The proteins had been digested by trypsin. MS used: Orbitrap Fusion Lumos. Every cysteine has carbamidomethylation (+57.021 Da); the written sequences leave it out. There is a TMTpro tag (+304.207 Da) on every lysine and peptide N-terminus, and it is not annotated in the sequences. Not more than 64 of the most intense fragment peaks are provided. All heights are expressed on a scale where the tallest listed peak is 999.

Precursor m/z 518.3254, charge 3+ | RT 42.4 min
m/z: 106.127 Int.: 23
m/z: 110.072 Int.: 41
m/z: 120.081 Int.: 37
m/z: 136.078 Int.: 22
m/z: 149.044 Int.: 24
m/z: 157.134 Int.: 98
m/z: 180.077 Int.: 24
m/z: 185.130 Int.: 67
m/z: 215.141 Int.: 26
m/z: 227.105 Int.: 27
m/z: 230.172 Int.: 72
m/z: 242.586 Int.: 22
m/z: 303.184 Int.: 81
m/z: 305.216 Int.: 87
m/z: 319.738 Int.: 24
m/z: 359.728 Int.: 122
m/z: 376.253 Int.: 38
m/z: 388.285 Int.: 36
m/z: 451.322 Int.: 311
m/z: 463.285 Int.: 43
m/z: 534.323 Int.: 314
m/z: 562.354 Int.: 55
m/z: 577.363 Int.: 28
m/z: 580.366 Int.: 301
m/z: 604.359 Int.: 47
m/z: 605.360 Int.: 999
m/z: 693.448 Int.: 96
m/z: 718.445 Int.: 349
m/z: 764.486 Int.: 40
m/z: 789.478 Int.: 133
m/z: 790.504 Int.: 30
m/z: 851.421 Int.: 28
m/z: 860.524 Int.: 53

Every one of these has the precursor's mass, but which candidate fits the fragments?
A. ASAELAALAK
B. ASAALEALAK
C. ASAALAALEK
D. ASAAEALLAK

C. Match counts for b and y ions: 4 for A, 6 for B, 11 for C and 5 for D.

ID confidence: very strong, 99%
Assigned peaks: 157.134 -> AL-CO internal | 185.130 -> AL internal | 305.216 -> whole tag | 376.253 -> b1 | 451.322 -> y1 | 463.285 -> b2 | 534.323 -> b3 | 562.354 -> y2-H2O | 577.363 -> a4 | 580.366 -> y2 | 605.360 -> b4 | 693.448 -> y3 | 718.445 -> b5 | 764.486 -> y4 | 789.478 -> b6 | 860.524 -> b7